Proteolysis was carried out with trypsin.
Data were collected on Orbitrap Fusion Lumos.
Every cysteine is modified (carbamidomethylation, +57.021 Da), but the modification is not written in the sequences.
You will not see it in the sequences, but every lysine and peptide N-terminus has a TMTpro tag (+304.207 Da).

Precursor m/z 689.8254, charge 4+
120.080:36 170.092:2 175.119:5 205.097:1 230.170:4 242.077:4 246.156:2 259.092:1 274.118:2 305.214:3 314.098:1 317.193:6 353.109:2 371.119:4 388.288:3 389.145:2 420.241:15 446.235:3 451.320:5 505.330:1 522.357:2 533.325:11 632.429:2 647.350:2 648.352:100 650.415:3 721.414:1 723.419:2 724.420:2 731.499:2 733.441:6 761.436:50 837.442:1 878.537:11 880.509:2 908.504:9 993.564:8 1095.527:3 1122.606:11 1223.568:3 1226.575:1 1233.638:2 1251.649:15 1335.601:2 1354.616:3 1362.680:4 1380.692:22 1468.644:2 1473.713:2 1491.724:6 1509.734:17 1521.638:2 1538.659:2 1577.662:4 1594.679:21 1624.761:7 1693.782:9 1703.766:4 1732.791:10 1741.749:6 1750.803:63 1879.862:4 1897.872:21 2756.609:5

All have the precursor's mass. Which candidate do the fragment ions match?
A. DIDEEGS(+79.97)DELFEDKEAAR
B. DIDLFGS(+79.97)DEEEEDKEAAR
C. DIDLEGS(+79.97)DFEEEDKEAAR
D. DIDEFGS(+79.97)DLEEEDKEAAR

It is B, DIDLFGS(+79.97)DEEEEDKEAAR. Looking at matched b and y ions, we get 10 for A, 16 for B, 13 for C and 12 for D.

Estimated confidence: very strong
Fragment assignments: Imm-F at 120.080; y1 at 175.119; internal FG at 205.097; y2 at 246.156; internal EE at 259.092; whole tag at 305.214; y3 at 317.193; b1 at 420.241; y4 at 446.235; a2 at 505.330; b2 at 533.325; b3 at 648.352; a4 at 733.441; b4 at 761.436; y5 at 878.537; a5 at 880.509; b5 at 908.504; y6 at 993.564; y7 at 1122.606; y8-18 at 1233.638; y8 at 1251.649; y9-18 at 1362.680; y9 at 1380.692; y10-18 at 1491.724; y10 at 1509.734; y11 at 1624.761; y12-98 at 1693.782; y13-98 at 1750.803; y14-98 at 1897.872